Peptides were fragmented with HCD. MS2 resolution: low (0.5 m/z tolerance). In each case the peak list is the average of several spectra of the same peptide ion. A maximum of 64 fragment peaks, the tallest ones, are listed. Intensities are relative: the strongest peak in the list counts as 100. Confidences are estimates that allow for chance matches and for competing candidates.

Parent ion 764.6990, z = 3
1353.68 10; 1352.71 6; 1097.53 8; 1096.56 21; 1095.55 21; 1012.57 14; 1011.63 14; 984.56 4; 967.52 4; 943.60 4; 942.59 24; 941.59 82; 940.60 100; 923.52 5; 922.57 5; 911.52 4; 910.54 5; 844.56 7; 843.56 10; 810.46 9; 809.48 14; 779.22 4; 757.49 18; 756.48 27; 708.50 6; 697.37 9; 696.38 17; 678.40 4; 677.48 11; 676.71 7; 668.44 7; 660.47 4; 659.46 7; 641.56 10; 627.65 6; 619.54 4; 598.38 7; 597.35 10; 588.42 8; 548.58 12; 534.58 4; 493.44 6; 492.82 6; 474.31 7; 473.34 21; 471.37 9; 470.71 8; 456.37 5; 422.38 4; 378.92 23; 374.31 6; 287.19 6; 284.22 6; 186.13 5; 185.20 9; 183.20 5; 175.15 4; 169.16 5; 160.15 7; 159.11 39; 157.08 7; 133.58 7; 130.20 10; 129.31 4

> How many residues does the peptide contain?
A total of 22 residues.

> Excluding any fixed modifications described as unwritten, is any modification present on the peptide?
Reportable modification: yes; carbamidomethylation on C3.

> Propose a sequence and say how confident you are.
PSC[Carbamidomethyl]HDVITGQWAPSPADVAAGR
ID confidence: high, 99%

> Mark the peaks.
{"159.11": "immonium W", "175.15": "y1", "185.20": "b2", "374.31": "y4", "378.92": "y8²⁺", "422.38": "y9²⁺", "473.34": "y5", "474.31": "y5 iso1", "548.58": "b10²⁺", "588.42": "y6", "597.35": "b5", "641.56": "b11²⁺", "659.46": "y7", "696.38": "b6", "697.37": "b6 iso1", "756.48": "y8", "809.48": "b7", "810.46": "b7 iso1", "843.56": "y9", "922.57": "y10-H2O", "923.52": "y10-NH3", "940.60": "y10", "967.52": "b9", "1011.63": "y11", "1095.55": "b10", "1352.71": "b12"}